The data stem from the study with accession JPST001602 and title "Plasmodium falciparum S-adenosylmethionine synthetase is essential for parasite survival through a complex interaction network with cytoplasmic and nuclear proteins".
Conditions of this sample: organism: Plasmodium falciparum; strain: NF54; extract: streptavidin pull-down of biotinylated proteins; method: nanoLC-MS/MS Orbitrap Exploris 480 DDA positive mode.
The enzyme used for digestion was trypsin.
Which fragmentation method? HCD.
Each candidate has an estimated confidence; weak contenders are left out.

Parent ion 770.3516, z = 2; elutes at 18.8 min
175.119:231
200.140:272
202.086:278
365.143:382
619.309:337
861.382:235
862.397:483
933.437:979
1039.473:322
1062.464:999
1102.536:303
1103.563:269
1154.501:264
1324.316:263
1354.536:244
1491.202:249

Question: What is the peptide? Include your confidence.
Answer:
  YSNIEANESEEVR | almost certain, 99%

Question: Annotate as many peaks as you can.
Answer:
ion	m/z
y9	1062.464
y8	933.437
y7	862.397
b3	365.143
y5	619.309
y1	175.119

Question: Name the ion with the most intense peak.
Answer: The peak at m/z 1062.464 is the ion y9, which here means the last 9 residues (EANESEEVR), charge 1+.